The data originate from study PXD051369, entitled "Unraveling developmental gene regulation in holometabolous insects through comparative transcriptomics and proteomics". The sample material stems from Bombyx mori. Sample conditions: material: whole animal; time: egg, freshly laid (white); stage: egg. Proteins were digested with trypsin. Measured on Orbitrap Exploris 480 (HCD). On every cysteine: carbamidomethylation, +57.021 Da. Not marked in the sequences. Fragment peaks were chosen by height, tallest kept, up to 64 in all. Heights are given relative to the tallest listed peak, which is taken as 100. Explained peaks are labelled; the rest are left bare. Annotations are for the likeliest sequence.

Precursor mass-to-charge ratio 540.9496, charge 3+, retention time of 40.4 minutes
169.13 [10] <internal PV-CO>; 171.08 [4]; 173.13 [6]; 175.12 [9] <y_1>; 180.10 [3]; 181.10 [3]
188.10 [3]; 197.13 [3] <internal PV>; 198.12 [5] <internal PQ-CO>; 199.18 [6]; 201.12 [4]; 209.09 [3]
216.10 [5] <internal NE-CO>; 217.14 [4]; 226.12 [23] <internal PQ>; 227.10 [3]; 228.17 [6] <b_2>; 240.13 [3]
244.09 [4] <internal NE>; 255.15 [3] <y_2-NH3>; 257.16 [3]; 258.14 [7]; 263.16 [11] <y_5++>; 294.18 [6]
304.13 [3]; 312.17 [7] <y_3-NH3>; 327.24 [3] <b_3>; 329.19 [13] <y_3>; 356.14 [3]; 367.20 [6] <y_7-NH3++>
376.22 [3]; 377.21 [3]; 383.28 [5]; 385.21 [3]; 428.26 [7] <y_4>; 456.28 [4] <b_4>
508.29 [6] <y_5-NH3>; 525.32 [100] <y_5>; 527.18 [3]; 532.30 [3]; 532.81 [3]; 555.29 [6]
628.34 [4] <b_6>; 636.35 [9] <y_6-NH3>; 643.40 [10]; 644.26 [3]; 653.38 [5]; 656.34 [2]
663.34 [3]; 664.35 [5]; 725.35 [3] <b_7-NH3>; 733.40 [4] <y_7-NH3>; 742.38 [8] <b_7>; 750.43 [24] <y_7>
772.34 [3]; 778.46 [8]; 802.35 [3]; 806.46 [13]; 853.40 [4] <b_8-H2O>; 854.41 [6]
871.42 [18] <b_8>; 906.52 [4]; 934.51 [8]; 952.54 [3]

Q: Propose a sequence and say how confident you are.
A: VKVEGDNEPQPVGPR
Estimated probability: 99%

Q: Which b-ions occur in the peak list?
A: b2, b3, b4, b6, b7 and b8.